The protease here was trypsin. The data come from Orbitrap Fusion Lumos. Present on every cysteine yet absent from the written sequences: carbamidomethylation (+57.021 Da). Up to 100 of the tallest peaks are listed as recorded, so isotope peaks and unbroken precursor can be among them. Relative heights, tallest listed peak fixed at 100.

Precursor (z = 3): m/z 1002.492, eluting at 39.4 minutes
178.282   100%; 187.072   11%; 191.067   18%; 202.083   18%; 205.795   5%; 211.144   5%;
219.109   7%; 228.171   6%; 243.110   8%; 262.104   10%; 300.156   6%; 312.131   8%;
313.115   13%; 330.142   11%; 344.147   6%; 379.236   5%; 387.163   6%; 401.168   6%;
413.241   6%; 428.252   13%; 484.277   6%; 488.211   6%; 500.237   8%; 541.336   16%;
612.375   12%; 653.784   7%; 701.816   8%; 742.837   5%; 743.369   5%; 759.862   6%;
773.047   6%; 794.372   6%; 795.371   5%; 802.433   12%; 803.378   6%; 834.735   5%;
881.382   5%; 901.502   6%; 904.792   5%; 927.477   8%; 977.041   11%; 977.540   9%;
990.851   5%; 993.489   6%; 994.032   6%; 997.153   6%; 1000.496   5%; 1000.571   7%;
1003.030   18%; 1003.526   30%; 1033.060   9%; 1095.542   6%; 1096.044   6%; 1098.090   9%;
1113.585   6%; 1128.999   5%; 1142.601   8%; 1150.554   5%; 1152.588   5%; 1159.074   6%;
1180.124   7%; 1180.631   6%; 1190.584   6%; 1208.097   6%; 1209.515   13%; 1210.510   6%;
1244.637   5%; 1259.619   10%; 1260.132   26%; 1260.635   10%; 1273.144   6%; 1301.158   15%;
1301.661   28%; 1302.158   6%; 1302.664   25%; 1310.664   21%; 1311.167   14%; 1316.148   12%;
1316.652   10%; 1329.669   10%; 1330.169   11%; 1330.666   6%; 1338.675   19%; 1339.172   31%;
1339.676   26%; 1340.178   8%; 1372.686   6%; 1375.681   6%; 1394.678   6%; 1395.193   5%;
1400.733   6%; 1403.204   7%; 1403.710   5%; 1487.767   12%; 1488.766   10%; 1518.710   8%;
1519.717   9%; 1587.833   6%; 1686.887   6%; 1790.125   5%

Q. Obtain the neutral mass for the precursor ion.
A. In daltons, 3004.454, from (m/z − 1.00728) × 3.

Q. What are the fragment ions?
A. 191.067 y2; 262.104 y3; 802.433 y8; 901.502 y9; 1000.571 y10; 1244.637 y12; 1301.661 y13; 1400.733 y14; 1487.767 y15; 977.041 y19++; 1098.090 y21++; 1338.675 y25++; 202.083 b2; 330.142 b3; 387.163 b4; 488.211 b5; 1209.515 b10; 653.784 b11++; 1518.710 b13; 759.862 b13++; 803.378 b14++; 1316.148 b24++; 1372.686 b25++; 1301.158 y24-H2O++; 1329.669 y25-H2O++; 312.131 b3-H2O; 313.115 b3-NH3; 701.816 b12-NH3++; 794.372 b14-H2O++; 300.156 internal-GEI; 344.147 internal-DEV; 401.168 internal-VGDE; 413.241 internal-GEIL; 428.252 internal-KGEI; 977.540 y19++ isotope; 1210.510 b10 isotope; 1302.664 y13 isotope; 1316.652 b24++ isotope; 1330.169 y25-H2O++ isotope; 1330.666 y25-H2O++ 2nd isotope; 1339.172 y25++ isotope; 1339.676 y25++ 2nd isotope; 1340.178 y25++ 3rd isotope; 1488.766 y15 isotope; 1519.717 b13 isotope

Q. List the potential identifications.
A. SNQGTCYNQRPIVSVGDEVVKGEILADG [0.99]

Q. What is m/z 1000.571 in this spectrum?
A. m/z 1000.571 is labelled y10, which refers to the last 10 residues (VVKGEILADG), charge 1+.

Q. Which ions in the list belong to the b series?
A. b2, b3, b4, b5, b10, b11, b13, b14, b24 and b25.

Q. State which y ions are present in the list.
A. y2, y3, y8, y9, y10, y12, y13, y14, y15, y19, y21 and y25.

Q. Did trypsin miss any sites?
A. It contains 1, located after K21.